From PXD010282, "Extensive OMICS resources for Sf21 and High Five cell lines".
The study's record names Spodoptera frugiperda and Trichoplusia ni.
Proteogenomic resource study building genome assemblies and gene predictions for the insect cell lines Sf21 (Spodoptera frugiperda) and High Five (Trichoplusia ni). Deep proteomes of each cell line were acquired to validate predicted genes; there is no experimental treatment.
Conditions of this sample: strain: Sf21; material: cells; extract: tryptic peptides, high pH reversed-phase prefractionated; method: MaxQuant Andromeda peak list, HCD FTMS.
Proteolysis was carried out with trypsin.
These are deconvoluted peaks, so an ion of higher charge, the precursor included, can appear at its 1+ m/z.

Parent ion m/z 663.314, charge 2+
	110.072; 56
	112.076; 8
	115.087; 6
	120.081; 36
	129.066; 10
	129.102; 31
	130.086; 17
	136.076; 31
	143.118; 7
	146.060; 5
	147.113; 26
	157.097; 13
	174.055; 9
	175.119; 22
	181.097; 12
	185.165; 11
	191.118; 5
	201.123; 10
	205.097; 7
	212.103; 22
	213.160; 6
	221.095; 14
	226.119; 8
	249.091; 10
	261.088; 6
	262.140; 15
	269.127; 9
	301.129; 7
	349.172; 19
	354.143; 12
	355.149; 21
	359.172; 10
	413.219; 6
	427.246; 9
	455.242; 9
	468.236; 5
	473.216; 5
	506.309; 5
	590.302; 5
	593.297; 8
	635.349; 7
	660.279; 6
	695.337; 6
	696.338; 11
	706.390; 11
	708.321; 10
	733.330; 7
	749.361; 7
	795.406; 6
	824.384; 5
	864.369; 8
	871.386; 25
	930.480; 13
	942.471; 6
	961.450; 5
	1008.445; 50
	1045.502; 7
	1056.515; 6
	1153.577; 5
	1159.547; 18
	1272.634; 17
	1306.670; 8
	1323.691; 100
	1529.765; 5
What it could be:
1. FGIHYDMLSDK, almost certain, 99%
Calculated mass: 1324.6122 Da | Intensity explained: 41% | Neutral mass: 1324.613 Da
Fragment ions:
imm H 110.07
y8 1008.45
imm F 120.08
y1-H2O 129.10
imm Y 136.08
y1 147.11
y7 871.39
y3 349.17
y1-NH3 130.09
y2 262.14
y6 708.32
a4 427.25
b4 455.24
y5 593.30
b7 864.37
b6 733.33
b2 205.10